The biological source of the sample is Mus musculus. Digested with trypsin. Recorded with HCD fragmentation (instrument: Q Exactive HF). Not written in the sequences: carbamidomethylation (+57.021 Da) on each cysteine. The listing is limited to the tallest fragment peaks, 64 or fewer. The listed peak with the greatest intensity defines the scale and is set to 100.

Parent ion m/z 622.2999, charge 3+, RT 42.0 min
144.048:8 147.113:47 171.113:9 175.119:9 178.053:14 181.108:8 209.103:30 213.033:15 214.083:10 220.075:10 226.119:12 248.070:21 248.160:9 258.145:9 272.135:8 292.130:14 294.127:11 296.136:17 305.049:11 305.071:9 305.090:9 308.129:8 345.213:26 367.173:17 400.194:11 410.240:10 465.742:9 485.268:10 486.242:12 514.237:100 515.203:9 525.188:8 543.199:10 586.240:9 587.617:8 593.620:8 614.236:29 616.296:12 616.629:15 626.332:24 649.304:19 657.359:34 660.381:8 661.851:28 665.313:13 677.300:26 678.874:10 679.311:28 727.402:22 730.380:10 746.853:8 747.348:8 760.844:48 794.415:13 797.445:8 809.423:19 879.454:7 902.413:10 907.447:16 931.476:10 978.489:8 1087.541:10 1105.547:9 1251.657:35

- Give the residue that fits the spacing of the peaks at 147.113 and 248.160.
  The distance between the peaks is 101.047, which fits the residue mass of threonine (T), 101.048.

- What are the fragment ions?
  147.113 (y1 +K) | 248.160 (y2 +T) | 345.213 (y3 +P) | 1251.657 (y10) | 626.332 (y10^2) | 661.851 (y11^2 +A) | 730.380 (y12^2 +H) | 248.070 (b2 +SC) | 305.090 (b3 +G) | 543.199 (b5 +TH) | 614.236 (b6 +A) | 679.311 (b12^2) | 760.844 (b13^2 +Y) | 525.188 (b5-18) | 220.075 (a2) | 515.203 (a5) | 586.240 (a6) | 616.296 (prec-18^3) | 616.629 (prec-17^3) | 296.136 (internal GTH) | 367.173 (internal GTHA)

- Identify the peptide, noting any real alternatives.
  SCGTHAPYMRPVYPTK [firm]